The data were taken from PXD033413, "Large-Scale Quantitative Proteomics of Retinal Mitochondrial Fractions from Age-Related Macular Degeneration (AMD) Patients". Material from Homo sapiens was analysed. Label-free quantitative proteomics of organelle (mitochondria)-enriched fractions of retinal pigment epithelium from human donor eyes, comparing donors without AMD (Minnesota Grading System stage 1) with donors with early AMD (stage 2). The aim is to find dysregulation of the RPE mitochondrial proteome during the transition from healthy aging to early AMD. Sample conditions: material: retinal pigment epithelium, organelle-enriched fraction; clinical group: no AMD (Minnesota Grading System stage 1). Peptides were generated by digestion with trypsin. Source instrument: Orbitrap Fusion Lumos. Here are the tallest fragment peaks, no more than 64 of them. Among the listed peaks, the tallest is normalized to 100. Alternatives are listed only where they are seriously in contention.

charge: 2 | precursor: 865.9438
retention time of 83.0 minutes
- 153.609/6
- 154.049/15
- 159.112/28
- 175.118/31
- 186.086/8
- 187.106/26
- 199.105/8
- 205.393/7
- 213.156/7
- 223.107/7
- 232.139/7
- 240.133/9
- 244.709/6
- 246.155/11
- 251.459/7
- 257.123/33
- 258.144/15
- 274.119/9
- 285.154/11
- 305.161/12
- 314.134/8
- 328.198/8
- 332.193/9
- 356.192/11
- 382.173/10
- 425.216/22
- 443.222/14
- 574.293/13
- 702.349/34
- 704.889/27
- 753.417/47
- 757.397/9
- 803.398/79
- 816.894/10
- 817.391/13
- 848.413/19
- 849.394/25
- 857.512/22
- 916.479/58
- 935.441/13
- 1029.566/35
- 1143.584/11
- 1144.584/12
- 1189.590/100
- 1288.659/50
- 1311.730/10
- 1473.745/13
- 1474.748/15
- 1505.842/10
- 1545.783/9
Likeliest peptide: SVAGQVC[Carbamidomethyl]LITGAGS[Formyl]GLGR - high, 85%
Modified residues: carbamidomethylation on C7 and formylation on S14 | Monoisotopic mass: 1729.8781 Da | Share of listed intensity explained: 64% | Bond coverage: 11 of 17 | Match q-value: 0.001 | From protein: Retinol dehydrogenase 10 (RDH10, Q8IZV5) | Precursor neutral mass: 1729.873 Da
Labelled peaks: 175.118: y1, 232.139: y2, 574.293: y6, 702.349: y8, 803.398: y9, 916.479: y10, 1029.566: y11, 1189.590: y12, 1288.659: y13, 1473.745: y15, 187.106: b2, 258.144: b3, 443.222: b5, 328.198: y3-NH3, 240.133: b3-H2O, 425.216: b5-H2O, 159.112: a2, 186.086: int GQ, 257.123: int AGQ, 274.119: int C[Carbamidomethyl]L, 285.154: int GQV, 356.192: int VAGQ, 1474.748: y15 isotope